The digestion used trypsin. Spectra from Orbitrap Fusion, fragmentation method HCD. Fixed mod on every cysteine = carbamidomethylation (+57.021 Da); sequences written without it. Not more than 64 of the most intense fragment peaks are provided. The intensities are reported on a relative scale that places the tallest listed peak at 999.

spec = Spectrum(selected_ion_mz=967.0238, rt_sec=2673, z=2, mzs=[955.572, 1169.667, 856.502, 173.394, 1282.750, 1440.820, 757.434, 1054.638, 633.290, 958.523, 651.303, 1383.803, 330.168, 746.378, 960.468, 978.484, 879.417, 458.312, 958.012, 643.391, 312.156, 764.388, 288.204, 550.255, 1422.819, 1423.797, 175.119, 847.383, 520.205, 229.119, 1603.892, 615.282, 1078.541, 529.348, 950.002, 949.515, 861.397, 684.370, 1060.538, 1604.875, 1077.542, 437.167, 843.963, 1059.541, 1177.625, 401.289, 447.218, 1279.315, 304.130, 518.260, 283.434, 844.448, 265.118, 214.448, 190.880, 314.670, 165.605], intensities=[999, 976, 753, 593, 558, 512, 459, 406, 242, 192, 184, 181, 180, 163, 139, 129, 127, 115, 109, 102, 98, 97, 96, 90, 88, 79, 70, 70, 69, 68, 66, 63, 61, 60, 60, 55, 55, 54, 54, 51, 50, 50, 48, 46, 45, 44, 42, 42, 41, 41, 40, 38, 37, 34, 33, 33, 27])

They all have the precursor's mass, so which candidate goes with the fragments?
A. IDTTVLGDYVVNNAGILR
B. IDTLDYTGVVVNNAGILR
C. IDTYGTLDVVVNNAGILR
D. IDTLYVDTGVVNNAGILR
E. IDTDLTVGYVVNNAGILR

Pick C, IDTYGTLDVVVNNAGILR. Matched b and y ions by option: 14 for A, 16 for B, 23 for C, 14 for D and 14 for E.

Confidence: very strong
Peak annotations: 175.119 y1, 229.119 b2, 265.118 int(TY), 288.204 y2, 312.156 b3-H2O, 330.168 b3, 401.289 y3, 437.167 int(DTYG), 458.312 y4, 529.348 y5, 550.255 b5, 633.290 b6-H2O, 643.391 y6, 651.303 b6, 746.378 b7-H2O, 757.434 y7, 764.388 b7, 843.963 y16-H2O(2+), 844.448 y16-NH3(2+), 856.502 y8, 861.397 b8-H2O, 879.417 b8, 955.572 y9, 958.012 precursor-H2O(2+), 958.523 precursor-NH3(2+), 960.468 b9-H2O, 978.484 b9, 1054.638 y10, 1059.541 b10-H2O, 1060.538 b10-H2O M+1, 1077.542 b10, 1078.541 b10 M+1, 1169.667 y11, 1282.750 y12, 1383.803 y13, 1422.819 y14-H2O, 1423.797 y14-NH3, 1440.820 y14, 1603.892 y15